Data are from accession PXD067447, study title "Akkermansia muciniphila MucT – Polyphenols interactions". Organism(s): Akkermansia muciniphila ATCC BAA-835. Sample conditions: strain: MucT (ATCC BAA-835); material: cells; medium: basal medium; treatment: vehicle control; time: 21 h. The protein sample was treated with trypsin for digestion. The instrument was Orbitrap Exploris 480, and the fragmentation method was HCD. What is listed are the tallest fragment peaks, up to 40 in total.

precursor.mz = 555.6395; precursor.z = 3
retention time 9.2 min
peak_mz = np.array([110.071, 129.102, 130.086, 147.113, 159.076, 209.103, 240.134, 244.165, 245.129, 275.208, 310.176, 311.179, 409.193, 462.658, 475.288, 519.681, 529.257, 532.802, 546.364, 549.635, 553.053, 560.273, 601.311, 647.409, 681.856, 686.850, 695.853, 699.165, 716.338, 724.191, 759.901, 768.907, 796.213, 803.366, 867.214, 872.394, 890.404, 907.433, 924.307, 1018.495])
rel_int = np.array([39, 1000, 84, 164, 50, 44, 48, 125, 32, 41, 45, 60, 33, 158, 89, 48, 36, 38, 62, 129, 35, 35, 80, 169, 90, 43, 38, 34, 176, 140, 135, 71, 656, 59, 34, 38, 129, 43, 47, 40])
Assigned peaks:
129.102  y1-18
130.086  y1-17
147.113  y1
275.208  y2
475.288  y9^2
532.802  y10^2
546.364  y5
549.635  prec-18^3
560.273  b10^2
601.311  b5
647.409  y6
686.850  b13-18^2
695.853  b13^2
716.338  b6
759.901  b14^2
803.366  b7
872.394  b8-18
890.404  b8
1018.495  b9
Proposed sequence: MVRVDDSSKTTGLKK
Estimated confidence: confident
Mods: none | Calculated mass: 1663.8927 Da | Precursor mass error: +2.4 ppm | Share of listed intensity explained: 58% | Bond coverage: 8 of 14 | Protein: Verru_Chthon cassette protein A (Amuc_0172, B2ULX2) | Protein positions: 196-210 | Organism: Akkermansia muciniphila | Observed mass: 1663.897 Da | Order not shown by the fragments: M1-D5, T11-L13